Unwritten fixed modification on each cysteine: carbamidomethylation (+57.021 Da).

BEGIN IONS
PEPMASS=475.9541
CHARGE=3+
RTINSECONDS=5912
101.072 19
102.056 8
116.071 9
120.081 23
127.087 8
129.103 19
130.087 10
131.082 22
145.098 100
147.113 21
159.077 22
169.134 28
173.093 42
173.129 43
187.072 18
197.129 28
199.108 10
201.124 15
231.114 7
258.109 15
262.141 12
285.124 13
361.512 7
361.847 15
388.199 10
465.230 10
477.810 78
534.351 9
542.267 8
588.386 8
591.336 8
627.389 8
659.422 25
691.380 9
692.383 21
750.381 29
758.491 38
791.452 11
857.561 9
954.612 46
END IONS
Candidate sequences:
1. TAGEIPVVAIRTAK, 0.99
Molecular formula: C63H112N18O19
Precursor error: +3.8 ppm
Bond coverage: 8 of 13
Species: Homo sapiens
Order not fixed by the main ion series: T1-A2, G3-E4, I10-A13
Peak labels:
immonium E	102.056
y1-H2O	129.103
y1-NH3	130.087
a2	145.098
y1	147.113
internal GE-CO	159.077
internal PV-CO	169.134
b2	173.093
internal GE	187.072
internal PV	197.129
y2-NH3	201.124
internal AGE	258.109
y9++	477.810
y10++	534.351
y5	588.386
y12++	627.389
y6	659.422
y7	758.491
y8	857.561
y9	954.612

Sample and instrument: The specimen is from Homo sapiens. Experimental condition: material: colorectal tissue, microdissected cells (FFPE); clinical group: normal mucosa. Frag. method: HCD.